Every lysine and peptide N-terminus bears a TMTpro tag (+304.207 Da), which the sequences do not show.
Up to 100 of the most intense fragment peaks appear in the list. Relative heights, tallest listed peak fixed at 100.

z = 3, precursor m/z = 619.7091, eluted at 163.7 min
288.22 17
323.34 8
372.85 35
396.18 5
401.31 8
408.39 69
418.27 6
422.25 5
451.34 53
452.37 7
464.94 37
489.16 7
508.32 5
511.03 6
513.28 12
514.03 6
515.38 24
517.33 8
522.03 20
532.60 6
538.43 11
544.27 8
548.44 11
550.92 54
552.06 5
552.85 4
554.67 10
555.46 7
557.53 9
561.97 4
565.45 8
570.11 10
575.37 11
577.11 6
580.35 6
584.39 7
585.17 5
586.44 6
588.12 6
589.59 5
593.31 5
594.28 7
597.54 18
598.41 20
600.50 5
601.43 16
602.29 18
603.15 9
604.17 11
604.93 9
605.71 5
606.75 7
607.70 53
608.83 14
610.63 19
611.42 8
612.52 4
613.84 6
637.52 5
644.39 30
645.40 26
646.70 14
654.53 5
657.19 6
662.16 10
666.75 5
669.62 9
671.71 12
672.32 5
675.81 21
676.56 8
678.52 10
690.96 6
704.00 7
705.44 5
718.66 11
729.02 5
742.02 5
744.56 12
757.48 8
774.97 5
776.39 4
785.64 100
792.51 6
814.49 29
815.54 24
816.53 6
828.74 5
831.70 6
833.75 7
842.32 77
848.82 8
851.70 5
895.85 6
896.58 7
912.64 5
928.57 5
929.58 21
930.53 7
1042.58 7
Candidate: IVQVALN[+0.9840]GLENILR
ID confidence: very likely
Alternatives: nothing close
PTMs: deamidation on N7; Elemental formula: C77[13C]7H146N20[15N]2O24; Cleavages seen: 12 of 13; Measured neutral mass: 1856.105 Da; Residues whose order the peaks leave open: Q3-V4
What each peak is: y2 (288.22), b4++ (372.85), y3 (401.31), b1 (418.27), b6++ or y8++ (464.94), y4 (515.38), b2 (517.33), y9++ (522.03), y10-H2O++ (548.44), b8++ (550.92), y10++ (557.53), b9++ (607.70), y5 (644.39), b4 (744.56), y6 (757.48), b12++ (785.64), y7 (814.49), b13++ (842.32), b6 (928.57), y8 (929.58), y8 M+1 (930.53), y9 (1042.58)

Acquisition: The biological material was derived from Homo sapiens. Recorded for this sample: strain: HEK293T; material: cultured cells; extract: AHA-labelled newly synthesized proteins, streptavidin enrichment. The peptides come from proteins digested with trypsin. Instrument used: Orbitrap Fusion Lumos. Fragmentation used: CID. Fragment tolerance: 0.5 m/z.